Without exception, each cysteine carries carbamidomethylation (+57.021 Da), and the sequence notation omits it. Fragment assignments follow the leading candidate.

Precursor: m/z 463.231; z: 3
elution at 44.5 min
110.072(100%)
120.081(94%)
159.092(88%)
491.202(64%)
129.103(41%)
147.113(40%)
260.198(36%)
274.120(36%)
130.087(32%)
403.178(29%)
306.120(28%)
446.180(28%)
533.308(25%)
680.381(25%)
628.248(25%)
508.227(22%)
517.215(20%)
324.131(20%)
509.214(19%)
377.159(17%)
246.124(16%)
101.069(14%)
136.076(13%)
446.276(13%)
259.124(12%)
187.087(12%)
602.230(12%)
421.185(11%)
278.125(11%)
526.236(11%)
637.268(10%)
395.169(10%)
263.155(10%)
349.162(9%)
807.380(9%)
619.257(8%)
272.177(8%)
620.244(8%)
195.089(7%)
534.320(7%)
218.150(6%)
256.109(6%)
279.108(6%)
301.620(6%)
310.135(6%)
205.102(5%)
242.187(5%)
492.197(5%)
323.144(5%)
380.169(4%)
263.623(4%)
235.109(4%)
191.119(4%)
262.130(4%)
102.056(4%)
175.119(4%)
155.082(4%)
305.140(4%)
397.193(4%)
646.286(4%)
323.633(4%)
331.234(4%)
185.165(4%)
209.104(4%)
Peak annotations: y1 +K = 147.113 | y2 +L = 260.198 | y3 +W = 446.276 | y4 +S = 533.308 | y5 +F = 680.381 | b3 +EGH = 324.131 | b4 +A = 395.169 | b5 +N = 509.214 | b6 +Q = 637.268 | y1-18 = 129.103 | y1-17 = 130.087 | y2-18 = 242.187 | b3-18 = 306.120 | b4-18 = 377.159 | b5-18 = 491.202 | b6-18 = 619.257 | b6-17 = 620.244 | b6-18^2+ = 310.135 | a1 = 102.056 | int. GH = 195.089 | int. HA = 209.104 | int. FS = 235.109 | int. SW-28 = 246.124 | int. SW-18 = 256.109 | int. SW = 274.120 | int. GHAN = 380.169 | int. FSW-18 = 403.178 | int. FSW = 421.185 | immonium H = 110.072 | immonium F = 120.081 | immonium W = 159.092
Proposed peptide: EGHANQAFSWLK
Conf.: very high
Chemical formula: C63H90N18O18 | Cleavages seen: 9 of 11 | Neutral mass: 1386.671 Da

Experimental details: Experimental condition: material: cell pellet. Digestion was done with trypsin. For these measurements the instrument was Q Exactive.